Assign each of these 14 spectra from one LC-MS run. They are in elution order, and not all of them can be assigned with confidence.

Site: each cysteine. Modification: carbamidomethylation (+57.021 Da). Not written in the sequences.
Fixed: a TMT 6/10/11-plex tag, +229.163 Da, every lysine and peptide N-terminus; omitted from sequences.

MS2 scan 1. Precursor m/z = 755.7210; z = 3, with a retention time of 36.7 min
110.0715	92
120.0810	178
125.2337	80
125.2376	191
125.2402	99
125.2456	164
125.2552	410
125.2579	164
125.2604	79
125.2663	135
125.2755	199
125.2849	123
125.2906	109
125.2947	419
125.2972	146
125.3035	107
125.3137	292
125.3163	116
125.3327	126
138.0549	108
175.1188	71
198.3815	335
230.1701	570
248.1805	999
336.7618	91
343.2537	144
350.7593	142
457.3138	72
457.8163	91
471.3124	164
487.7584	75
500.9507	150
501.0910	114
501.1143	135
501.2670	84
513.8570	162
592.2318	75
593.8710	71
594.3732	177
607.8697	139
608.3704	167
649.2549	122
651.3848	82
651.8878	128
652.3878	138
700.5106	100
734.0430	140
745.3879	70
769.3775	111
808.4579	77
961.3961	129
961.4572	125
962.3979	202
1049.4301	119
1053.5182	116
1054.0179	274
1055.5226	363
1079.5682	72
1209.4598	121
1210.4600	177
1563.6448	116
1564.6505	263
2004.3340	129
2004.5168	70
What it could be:
1) LKPGSICSPSQ[+0.9840]GPCCR selected as M+2, probability 0.80
2) none of these, probability 0.20
Fragment matches: 175.1188 is y1, 592.2318 is y4, 649.2549 is y5, 1563.6448 is y14, 343.2537 is b1, 700.5106 is b2, 350.7593 is b2++, 471.3124 is b5++, 607.8697 is b7++, 651.3848 is b8++, 230.1701 is tag ion, 608.3704 is b7++ 13C, 651.8878 is b8++ 13C, 652.3878 is b8++ 13C2, 1564.6505 is y14 13C

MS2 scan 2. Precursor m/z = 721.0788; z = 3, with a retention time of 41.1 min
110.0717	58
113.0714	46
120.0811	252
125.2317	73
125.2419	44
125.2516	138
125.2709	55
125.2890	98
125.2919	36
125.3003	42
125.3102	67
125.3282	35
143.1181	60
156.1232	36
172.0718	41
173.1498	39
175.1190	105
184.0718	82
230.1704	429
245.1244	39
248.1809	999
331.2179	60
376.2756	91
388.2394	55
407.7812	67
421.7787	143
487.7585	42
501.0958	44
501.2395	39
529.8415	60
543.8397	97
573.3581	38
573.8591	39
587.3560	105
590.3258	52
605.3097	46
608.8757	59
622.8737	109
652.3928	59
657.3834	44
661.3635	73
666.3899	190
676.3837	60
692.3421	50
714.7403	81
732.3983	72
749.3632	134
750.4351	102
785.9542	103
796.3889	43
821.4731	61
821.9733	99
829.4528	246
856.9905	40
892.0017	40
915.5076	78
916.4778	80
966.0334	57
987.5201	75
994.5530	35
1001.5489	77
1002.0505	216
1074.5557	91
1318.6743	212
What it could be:
1) TGPKPFSASPAAAASVSR selected as M+1, probability 0.99
PTMs: only the fixed ones | Residues the ladder does not order: P3-K4, P5-F6, S15-S17
Fragment matches: 175.1190 is y1, 590.3258 is y6, 661.3635 is y7, 732.3983 is y8, 829.4528 is y9, 916.4778 is y10, 987.5201 is y11, 1074.5557 is y12, 1318.6743 is y14, 915.5076 is y17++, 331.2179 is b1, 388.2394 is b2, 421.7787 is b4++, 543.8397 is b6++, 587.3560 is b7++, 622.8737 is b8++, 666.3899 is b9++, 750.4351 is b11++, 785.9542 is b12++, 821.4731 is b13++, 856.9905 is b14++, 245.1244 is y2-NH3, 657.3834 is b9-H2O++, 892.0017 is b15-NH3++, 714.7403 is precursor-H2O+++, 120.0811 is imm(F), 230.1704 is tag ion, 821.9733 is b13++ 13C

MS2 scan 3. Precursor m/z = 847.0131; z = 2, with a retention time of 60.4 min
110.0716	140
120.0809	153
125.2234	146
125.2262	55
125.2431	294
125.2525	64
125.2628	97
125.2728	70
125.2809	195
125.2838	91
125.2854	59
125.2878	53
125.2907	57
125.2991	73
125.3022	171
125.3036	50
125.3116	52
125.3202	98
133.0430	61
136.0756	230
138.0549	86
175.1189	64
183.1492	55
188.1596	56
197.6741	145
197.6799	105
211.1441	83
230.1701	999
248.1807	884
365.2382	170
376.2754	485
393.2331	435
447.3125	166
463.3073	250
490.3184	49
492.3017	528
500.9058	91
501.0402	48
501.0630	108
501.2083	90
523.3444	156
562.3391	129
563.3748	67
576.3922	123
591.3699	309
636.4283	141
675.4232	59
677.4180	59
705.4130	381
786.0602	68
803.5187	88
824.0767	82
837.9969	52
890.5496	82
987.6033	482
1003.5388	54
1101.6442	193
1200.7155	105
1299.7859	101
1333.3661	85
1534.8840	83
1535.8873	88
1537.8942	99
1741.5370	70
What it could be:
1) YVVNPSGGLISK selected as M+1, probability 0.99
PTMs: only the fixed ones | Residues the ladder does not order: none
Fragment matches: 376.2754 is y1, 463.3073 is y2, 576.3922 is y3, 803.5187 is y6, 890.5496 is y7, 987.6033 is y8, 1101.6442 is y9, 1200.7155 is y10, 1299.7859 is y11, 393.2331 is b1, 492.3017 is b2, 591.3699 is b3, 705.4130 is b4, 1003.5388 is b8, 365.2382 is a1, 563.3748 is a3, 677.4180 is a4, 837.9969 is precursor-NH3++, 136.0756 is imm(Y), 230.1701 is tag ion

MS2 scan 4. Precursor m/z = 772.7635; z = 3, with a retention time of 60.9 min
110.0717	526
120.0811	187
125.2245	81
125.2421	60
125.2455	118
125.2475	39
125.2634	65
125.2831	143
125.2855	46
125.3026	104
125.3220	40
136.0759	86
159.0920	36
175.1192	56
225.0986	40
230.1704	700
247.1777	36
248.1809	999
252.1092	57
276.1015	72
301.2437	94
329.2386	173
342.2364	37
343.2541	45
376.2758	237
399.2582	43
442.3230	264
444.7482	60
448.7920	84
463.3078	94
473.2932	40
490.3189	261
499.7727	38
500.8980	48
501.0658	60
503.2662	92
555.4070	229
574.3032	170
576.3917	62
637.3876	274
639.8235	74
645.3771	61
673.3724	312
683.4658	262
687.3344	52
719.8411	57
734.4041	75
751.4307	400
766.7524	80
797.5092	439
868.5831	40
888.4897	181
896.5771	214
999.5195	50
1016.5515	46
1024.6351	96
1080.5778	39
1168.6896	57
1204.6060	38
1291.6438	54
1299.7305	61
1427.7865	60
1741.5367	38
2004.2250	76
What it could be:
1) VLLQNVQSGMQHNFNK selected as M+1, probability 0.99
PTMs: only the fixed ones | Residues the ladder does not order: none
Fragment matches: 376.2758 is y1, 490.3189 is y2, 637.3876 is y3, 751.4307 is y4, 888.4897 is y5, 444.7482 is y5++, 1016.5515 is y6, 574.3032 is y7++, 1204.6060 is y8, 1291.6438 is y9, 329.2386 is b1, 442.3230 is b2, 555.4070 is b3, 683.4658 is b4, 797.5092 is b5, 896.5771 is b6, 1024.6351 is b7, 1168.6896 is b9, 1299.7305 is b10, 1427.7865 is b11, 473.2932 is y2-NH3, 734.4041 is y4-NH3, 999.5195 is y6-NH3, 301.2437 is a1, 868.5831 is a6, 766.7524 is precursor-NH3+++, 252.1092 is int HN, 276.1015 is int SGM, 110.0717 is imm(H), 120.0811 is imm(F), 230.1704 is tag ion

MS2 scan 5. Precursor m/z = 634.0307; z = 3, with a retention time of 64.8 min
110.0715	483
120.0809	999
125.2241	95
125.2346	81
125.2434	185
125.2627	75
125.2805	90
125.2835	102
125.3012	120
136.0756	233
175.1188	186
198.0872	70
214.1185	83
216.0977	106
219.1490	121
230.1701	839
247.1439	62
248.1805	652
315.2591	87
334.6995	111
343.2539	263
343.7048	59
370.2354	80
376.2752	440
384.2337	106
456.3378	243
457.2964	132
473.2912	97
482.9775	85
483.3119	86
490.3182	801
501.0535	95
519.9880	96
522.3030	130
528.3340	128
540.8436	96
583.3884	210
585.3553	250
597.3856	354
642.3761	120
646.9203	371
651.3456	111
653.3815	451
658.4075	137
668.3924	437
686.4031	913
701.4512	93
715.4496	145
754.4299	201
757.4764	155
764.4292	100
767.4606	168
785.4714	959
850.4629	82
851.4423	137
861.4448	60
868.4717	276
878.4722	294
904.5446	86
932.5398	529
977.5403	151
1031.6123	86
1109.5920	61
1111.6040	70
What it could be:
1) LNAGTVFVNTYNK selected as M+1, probability 0.99
PTMs: only the fixed ones | Residues the ladder does not order: none
Fragment matches: 376.2752 is y1, 490.3182 is y2, 653.3815 is y3, 754.4299 is y4, 868.4717 is y5, 343.2539 is b1, 457.2964 is b2, 528.3340 is b3, 585.3553 is b4, 686.4031 is b5, 785.4714 is b6, 932.5398 is b7, 1031.6123 is b8, 473.2912 is y2-NH3, 850.4629 is y5-H2O, 851.4423 is y5-NH3, 668.3924 is b5-H2O, 767.4606 is b6-H2O, 315.2591 is a1, 658.4075 is a5, 757.4764 is a6, 904.5446 is a7, 198.0872 is int NT-H2O, 214.1185 is int VN, 216.0977 is int NT, 219.1490 is int VF-CO, 247.1439 is int VF, 120.0809 is imm(F), 136.0756 is imm(Y), 230.1701 is tag ion

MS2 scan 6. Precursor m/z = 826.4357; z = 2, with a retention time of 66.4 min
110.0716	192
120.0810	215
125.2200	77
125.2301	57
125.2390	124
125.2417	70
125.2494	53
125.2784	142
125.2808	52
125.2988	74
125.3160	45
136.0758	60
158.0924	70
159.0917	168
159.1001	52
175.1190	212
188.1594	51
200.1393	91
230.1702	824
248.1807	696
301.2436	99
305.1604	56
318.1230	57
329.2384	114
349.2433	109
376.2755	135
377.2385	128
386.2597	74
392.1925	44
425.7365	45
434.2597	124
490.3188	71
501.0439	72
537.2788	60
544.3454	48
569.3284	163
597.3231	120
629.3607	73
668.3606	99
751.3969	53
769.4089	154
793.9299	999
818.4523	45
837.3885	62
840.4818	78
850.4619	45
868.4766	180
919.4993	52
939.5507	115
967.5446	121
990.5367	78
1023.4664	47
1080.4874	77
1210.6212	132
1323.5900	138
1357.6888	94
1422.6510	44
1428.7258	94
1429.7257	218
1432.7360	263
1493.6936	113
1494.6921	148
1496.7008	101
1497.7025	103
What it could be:
1) FGYATVVM[+15.9949]GASFR selected as M+1, probability 0.90
PTMs: oxidation on M8 | Residues the ladder does not order: G9-F12
Fragment matches: 175.1190 is y1, 537.2788 is y5, 392.1925 is y7++, 377.2385 is b1, 434.2597 is b2, 597.3231 is b3, 668.3606 is b4, 769.4089 is b5, 868.4766 is b6, 967.5446 is b7, 158.0924 is y1-NH3, 305.1604 is y2-NH3, 818.4523 is y8-CH4SO, 919.4993 is y9-CH4SO, 990.5367 is y10-CH4SO, 1210.6212 is y12-CH4SO, 751.3969 is b5-H2O, 850.4619 is b6-H2O, 349.2433 is a1, 569.3284 is a3, 840.4818 is a6, 939.5507 is a7, 793.9299 is precursor-CH4SO++, 120.0810 is imm(F), 136.0758 is imm(Y), 230.1702 is tag ion

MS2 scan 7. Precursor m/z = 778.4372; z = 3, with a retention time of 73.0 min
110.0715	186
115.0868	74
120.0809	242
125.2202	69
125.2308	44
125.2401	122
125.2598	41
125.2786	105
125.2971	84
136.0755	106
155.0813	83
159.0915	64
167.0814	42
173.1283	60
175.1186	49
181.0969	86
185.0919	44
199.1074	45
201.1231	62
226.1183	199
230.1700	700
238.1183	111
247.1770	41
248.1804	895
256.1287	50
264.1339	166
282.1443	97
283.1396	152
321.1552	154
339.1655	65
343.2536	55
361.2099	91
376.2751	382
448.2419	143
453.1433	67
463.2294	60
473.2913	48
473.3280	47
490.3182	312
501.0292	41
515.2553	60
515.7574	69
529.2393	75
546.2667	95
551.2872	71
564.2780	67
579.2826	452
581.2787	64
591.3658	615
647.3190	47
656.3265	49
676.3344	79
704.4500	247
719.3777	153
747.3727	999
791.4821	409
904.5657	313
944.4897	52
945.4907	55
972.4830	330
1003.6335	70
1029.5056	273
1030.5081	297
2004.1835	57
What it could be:
1) MSMPAPQGPTTVLSITNK selected as M+2, probability 0.99
PTMs: only the fixed ones | Residues the ladder does not order: P6-Q7, P9-T11
Fragment matches: 376.2751 is y1, 490.3182 is y2, 591.3658 is y3, 704.4500 is y4, 791.4821 is y5, 904.5657 is y6, 1003.6335 is y7, 361.2099 is b1, 448.2419 is b2, 579.2826 is b3, 676.3344 is b4, 747.3727 is b5, 972.4830 is b7, 1029.5056 is b8, 473.2913 is y2-NH3, 551.2872 is a3, 719.3777 is a5, 944.4897 is a7, 155.0813 is int GP, 173.1283 is int TV-CO, 181.0969 is int PT-H2O, 199.1074 is int PT, 201.1231 is int TV, 226.1183 is int PQ, 238.1183 is int GPT-H2O, 256.1287 is int GPT, 283.1396 is int PQG, 230.1700 is tag ion, 945.4907 is a7 13C, 1030.5081 is b8 13C

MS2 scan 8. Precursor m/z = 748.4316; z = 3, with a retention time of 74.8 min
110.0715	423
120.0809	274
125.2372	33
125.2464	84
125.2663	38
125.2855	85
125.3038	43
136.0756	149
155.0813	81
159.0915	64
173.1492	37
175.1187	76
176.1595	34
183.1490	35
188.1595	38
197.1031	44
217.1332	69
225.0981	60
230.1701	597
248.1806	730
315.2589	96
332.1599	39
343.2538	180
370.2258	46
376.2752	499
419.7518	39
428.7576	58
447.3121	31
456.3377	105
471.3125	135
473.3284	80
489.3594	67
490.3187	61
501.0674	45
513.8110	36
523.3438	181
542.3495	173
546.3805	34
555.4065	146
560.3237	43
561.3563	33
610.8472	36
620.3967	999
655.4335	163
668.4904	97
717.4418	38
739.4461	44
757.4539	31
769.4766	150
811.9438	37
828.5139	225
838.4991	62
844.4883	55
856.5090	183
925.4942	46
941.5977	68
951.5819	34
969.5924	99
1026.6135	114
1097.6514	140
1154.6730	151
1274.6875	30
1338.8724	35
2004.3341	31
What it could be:
1) IQALNSLGAGPFSHPFK selected as M+1, probability 0.99
PTMs: only the fixed ones | Residues the ladder does not order: P11-F12
Fragment matches: 376.2752 is y1, 523.3438 is y2, 620.3967 is y3, 757.4539 is y4, 844.4883 is y5, 343.2538 is b1, 471.3125 is b2, 542.3495 is b3, 655.4335 is b4, 769.4766 is b5, 856.5090 is b6, 969.5924 is b7, 1026.6135 is b8, 1097.6514 is b9, 1154.6730 is b10, 811.9438 is b14++, 739.4461 is y4-H2O, 838.4991 is b6-H2O, 951.5819 is b7-H2O, 925.4942 is b16-NH3++, 315.2589 is a1, 828.5139 is a6, 941.5977 is a7, 155.0813 is int GP, 197.1031 is int SH-CO, 225.0981 is int SH, 332.1599 is int PFS, 110.0715 is imm(H), 120.0809 is imm(F), 230.1701 is tag ion

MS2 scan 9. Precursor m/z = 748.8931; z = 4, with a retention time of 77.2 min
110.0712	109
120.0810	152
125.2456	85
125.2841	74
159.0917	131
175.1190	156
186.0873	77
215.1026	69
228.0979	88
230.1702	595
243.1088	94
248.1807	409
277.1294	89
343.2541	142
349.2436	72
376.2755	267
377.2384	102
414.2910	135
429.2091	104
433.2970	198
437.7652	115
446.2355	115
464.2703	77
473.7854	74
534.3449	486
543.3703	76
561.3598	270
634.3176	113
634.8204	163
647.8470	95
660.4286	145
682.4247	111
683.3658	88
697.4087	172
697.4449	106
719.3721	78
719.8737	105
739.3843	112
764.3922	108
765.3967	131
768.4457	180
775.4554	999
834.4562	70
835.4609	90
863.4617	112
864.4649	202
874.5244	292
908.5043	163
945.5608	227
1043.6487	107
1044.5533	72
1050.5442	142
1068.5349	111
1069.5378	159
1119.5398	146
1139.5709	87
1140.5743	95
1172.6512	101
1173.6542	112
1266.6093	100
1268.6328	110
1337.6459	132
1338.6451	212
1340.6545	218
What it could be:
1) LAFVDVATGSLGQGLGAACGM[+15.9949]AYTGK selected as M+3, probability 0.70
2) LAFVDVATGSLGQ[+0.9840]GLGAACGM[+15.9949]AYTGK selected as M+2, probability 0.20
A deamidated peptide is hard to tell from a heavier isotope of the unmodified one.
Fragment matches (top candidate): 376.2755 is y1, 433.2970 is y2, 534.3449 is y3, 697.4087 is y4, 768.4457 is y5, 343.2541 is b1, 414.2910 is b2, 561.3598 is b3, 660.4286 is b4, 775.4554 is b5, 874.5244 is b6, 945.5608 is b7, 908.5043 is y7-CH4SO, 1068.5349 is y8-CH4SO, 1139.5709 is y9-CH4SO, 1172.6512 is b10-H2O, 243.1088 is int GQG, 120.0810 is imm(F), 230.1702 is tag ion, 1069.5378 is y8-CH4SO 13C, 1140.5743 is y9-CH4SO 13C, 1173.6542 is b10-H2O 13C

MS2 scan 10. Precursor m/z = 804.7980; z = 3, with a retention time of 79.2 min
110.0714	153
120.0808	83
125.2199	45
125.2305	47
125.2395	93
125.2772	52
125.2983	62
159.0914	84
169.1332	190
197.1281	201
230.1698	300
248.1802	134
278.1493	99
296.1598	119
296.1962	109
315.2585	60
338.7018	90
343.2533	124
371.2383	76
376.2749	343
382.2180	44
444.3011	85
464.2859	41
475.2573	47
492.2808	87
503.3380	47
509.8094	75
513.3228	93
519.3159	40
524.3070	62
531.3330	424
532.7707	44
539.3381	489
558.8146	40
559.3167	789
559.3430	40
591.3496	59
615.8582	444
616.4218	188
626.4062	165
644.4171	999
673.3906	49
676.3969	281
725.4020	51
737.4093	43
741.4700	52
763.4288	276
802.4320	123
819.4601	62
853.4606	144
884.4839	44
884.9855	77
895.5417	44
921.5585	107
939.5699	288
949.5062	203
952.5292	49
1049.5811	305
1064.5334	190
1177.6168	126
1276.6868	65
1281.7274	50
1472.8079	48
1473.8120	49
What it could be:
1) LTSLPPTPVVIDWSHYK selected as M+1, probability 0.99
PTMs: only the fixed ones | Residues the ladder does not order: P6-T7, P8-V9
Fragment matches: 376.2749 is y1, 539.3381 is y2, 676.3969 is y3, 338.7018 is y3++, 763.4288 is y4, 382.2180 is y4++, 949.5062 is y5, 475.2573 is y5++, 1064.5334 is y6, 532.7707 is y6++, 1177.6168 is y7, 1276.6868 is y8, 1472.8079 is y10, 884.4839 is y13++, 343.2533 is b1, 444.3011 is b2, 531.3330 is b3, 644.4171 is b4, 741.4700 is b5, 939.5699 is b7, 513.3228 is b3-H2O, 626.4062 is b4-H2O, 921.5585 is b7-H2O, 315.2585 is a1, 503.3380 is a3, 616.4218 is a4, 169.1332 is int PV-CO, 197.1281 is int PV, 278.1493 is int PPT-H2O, 296.1598 is int PPT, 296.1962 is int PVV, 492.2808 is int PPTPV, 524.3070 is int PVVID, 591.3496 is int PPTPVV, 110.0714 is imm(H), 159.0914 is imm(W), 230.1698 is tag ion, 884.9855 is y13++ 13C, 1473.8120 is y10 13C

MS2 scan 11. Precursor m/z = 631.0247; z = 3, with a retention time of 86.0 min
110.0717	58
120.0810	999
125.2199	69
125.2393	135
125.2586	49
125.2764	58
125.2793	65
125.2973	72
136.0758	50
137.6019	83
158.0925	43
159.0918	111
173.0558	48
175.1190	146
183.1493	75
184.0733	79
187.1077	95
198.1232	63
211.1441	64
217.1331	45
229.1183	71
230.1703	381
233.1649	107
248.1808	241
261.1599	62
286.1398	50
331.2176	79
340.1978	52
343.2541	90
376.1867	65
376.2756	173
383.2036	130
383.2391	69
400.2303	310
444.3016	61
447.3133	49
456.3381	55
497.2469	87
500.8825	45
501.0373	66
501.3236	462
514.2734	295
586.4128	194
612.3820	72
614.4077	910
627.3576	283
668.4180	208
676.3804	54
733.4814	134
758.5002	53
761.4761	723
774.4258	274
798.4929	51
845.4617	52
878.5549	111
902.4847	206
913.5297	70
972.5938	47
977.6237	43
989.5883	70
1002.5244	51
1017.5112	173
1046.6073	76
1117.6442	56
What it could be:
1) TLGLFIN[+0.9840]GAFLNPAGR, probability 0.99
PTMs: deamidation on N7 | Residues the ladder does not order: P13-G15
Fragment matches: 175.1190 is y1, 400.2303 is y4, 514.2734 is y5, 627.3576 is y6, 774.4258 is y7, 845.4617 is y8, 902.4847 is y9, 1017.5112 is y10, 331.2176 is b1, 444.3016 is b2, 501.3236 is b3, 614.4077 is b4, 761.4761 is b5, 989.5883 is b7, 1046.6073 is b8, 1117.6442 is b9, 158.0925 is y1-NH3, 383.2036 is y4-NH3, 497.2469 is y5-NH3, 586.4128 is a4, 733.4814 is a5, 173.0558 is int N[+0.9840]G, 229.1183 is int IN[+0.9840], 233.1649 is int LF-CO, 261.1599 is int LF, 286.1398 is int IN[+0.9840]G, 376.1867 is int FIN[+0.9840], 120.0810 is imm(F), 230.1703 is tag ion

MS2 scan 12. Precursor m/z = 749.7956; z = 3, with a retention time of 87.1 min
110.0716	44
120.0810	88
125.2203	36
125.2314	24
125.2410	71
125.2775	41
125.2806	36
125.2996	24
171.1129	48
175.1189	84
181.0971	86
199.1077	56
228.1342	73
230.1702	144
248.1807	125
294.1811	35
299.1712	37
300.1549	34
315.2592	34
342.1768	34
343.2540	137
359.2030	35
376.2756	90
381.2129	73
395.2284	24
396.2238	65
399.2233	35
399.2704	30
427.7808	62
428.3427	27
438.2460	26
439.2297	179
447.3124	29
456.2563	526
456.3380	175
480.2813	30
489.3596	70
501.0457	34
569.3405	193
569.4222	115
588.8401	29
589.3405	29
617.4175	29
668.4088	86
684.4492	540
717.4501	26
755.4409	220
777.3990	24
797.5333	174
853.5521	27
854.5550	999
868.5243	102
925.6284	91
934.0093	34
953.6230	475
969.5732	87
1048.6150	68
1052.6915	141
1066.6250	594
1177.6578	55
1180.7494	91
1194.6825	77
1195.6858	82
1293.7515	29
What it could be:
1) LIIDLGVVQPTLSVLPPSR selected as M+1, probability 0.99
PTMs: only the fixed ones | Residues the ladder does not order: P17-S18
Fragment matches: 175.1189 is y1, 359.2030 is y3, 456.2563 is y4, 569.3405 is y5, 668.4088 is y6, 755.4409 is y7, 868.5243 is y8, 969.5732 is y9, 1066.6250 is y10, 1194.6825 is y11, 1293.7515 is y12, 343.2540 is b1, 456.3380 is b2, 569.4222 is b3, 684.4492 is b4, 797.5333 is b5, 854.5550 is b6, 953.6230 is b7, 1052.6915 is b8, 1180.7494 is b9, 342.1768 is y3-NH3, 438.2460 is y4-H2O, 439.2297 is y4-NH3, 1048.6150 is y10-H2O, 1177.6578 is y11-NH3, 588.8401 is y11-H2O++, 315.2592 is a1, 428.3427 is a2, 925.6284 is a7, 171.1129 is int LG, 181.0971 is int PT-H2O, 199.1077 is int PT, 228.1342 is int VQ, 395.2284 is int LPPS, 399.2233 is int IDLG, 230.1702 is tag ion, 589.3405 is y11-H2O++ 13C, 1195.6858 is y11 13C

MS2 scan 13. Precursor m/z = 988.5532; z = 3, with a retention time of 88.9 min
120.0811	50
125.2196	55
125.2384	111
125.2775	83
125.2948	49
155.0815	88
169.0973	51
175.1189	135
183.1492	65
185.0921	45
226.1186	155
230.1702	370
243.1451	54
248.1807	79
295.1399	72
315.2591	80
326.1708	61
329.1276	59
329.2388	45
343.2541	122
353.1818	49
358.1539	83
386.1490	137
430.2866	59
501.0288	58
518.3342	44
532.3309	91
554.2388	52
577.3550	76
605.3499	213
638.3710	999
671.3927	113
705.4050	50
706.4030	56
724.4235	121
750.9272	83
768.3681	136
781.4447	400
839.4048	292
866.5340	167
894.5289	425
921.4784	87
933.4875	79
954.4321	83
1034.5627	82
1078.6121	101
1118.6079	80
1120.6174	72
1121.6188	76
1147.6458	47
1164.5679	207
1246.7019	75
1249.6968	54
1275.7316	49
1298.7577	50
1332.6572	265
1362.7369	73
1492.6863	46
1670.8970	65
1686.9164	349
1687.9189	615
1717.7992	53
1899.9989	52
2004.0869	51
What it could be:
1) IFDTKPDPQVNTLLSELAAQFR selected as M+2, probability 0.98
PTMs: only the fixed ones | Residues the ladder does not order: F2-D3, P6-D7, P8-Q9, N11-T12, S15-E16, L17-F21
Fragment matches: 175.1189 is y1, 705.4050 is y6, 921.4784 is y8, 1034.5627 is y9, 1147.6458 is y10, 1362.7369 is y12, 1686.9164 is y15, 343.2541 is b1, 605.3499 is b3, 706.4030 is b4, 532.3309 is b5++, 1275.7316 is b7, 638.3710 is b7++, 750.9272 is b9++, 1120.6174 is b16-NH3++, 315.2591 is a1, 577.3550 is a3, 671.3927 is int DTKP, 120.0811 is imm(F), 230.1702 is tag ion, 1687.9189 is y15 13C

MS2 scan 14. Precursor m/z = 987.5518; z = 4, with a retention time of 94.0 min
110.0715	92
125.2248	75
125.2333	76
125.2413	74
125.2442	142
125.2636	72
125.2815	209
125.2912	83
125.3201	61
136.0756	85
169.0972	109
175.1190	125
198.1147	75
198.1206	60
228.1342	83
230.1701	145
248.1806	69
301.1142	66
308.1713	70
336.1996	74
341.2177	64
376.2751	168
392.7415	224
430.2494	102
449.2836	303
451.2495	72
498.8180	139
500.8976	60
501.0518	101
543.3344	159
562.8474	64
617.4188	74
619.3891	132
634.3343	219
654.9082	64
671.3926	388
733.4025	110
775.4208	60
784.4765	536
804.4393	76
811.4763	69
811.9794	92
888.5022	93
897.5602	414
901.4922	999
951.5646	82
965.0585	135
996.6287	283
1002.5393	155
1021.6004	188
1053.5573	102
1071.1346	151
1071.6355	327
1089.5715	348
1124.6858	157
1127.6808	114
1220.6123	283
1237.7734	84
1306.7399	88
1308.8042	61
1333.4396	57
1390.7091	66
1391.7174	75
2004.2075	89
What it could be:
1) EAIQLIVQIAAANGIGHLVIGQDGIMSTPAVSCVIR selected as M+3, probability 0.98
PTMs: only the fixed ones | Residues the ladder does not order: E1-A2, A11-H17, G21-D23, G24-I25, S32-I35
Fragment matches: 175.1190 is y1, 634.3343 is y5, 733.4025 is y6, 804.4393 is y7, 901.4922 is y8, 451.2495 is y8++, 1002.5393 is y9, 1089.5715 is y10, 1220.6123 is y11, 1390.7091 is y13, 430.2494 is b2, 543.3344 is b3, 671.3926 is b4, 784.4765 is b5, 897.5602 is b6, 996.6287 is b7, 1124.6858 is b8, 1237.7734 is b9, 1308.8042 is b10, 965.0585 is b17++, 1021.6004 is b18++, 1071.1346 is b19++, 1127.6808 is b20++, 169.0972 is int PA, 228.1342 is int VQ, 301.1142 is int GQD, 308.1713 is int IGH, 341.2177 is int IVQ, 110.0715 is imm(H), 230.1701 is tag ion, 1071.6355 is b19++ 13C, 1391.7174 is y13 13C

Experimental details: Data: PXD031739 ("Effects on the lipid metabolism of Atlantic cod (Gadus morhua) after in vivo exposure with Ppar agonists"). Material from Gadus morhua was analysed. Juvenile male Atlantic cod were injected with the Ppar agonists WY-14,643 or GW501516 at low and high dose, or with solvent control. Liver proteomics with TMT 10-plex labelling was used to study effects on lipid metabolism. The sample: material: liver. Enzyme used for proteolysis: trypsin. Which instrument and fragmentation? Q Exactive and HCD.